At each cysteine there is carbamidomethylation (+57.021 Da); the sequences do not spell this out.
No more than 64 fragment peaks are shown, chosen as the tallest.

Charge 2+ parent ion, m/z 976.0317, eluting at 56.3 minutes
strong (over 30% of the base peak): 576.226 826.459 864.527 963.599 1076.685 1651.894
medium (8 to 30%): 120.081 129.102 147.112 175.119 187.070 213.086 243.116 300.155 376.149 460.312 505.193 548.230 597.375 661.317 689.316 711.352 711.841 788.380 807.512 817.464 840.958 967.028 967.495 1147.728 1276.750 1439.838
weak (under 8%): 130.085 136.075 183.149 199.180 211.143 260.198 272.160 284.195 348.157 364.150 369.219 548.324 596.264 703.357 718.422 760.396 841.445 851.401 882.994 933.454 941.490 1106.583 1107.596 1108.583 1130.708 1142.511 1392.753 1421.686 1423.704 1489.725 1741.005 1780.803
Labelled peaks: 864.527 (y8) | 963.599 (y9) | 1651.894 (y15) | 826.459 (y15++) | 576.226 (internal PDYEA) | 1076.685 (y10) | 689.316 (internal PDYEAL) | 505.193 (internal PDYE) | 1147.728 (y11) | 376.149 (internal PDY) | 1276.750 (y12) | 213.086 (internal PD) | 187.070 (b2) | 807.512 (y7) | 597.375 (y5) | 129.102 (y1-H2O) | 300.155 (b3) | 147.112 (y1) | 460.312 (y4) | 1439.838 (y13) | 817.464 (y15-H2O++) | 967.028 (precursor-H2O++) | 136.075 (Imm-Y) | 284.195 (internal ALV) | 260.198 (y2) | 272.160 (a3) | 211.143 (internal IP) | 1130.708 (y11-NH3) | 882.994 (y16++) | 130.085 (y1-NH3) | 364.150 (internal YEA) | 183.149 (internal IP-CO)
Rank 1: DAIPDYEALVGPLHSLLK [0.99]
Modifications: none; Molecular formula: C90H143N21O27; Explained intensity: 70%; Cleavages seen: 13 of 17; Measured neutral mass: 1950.049 Da; Residues whose order the peaks leave open: D1-A2, P4-D5, P12-L13, S15-L16

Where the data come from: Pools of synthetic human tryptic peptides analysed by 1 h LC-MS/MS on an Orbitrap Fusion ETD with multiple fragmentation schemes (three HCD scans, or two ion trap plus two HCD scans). Sample conditions: run type: standard. Note that fragmentation was by HCD. These are synthetic peptides, not a digest.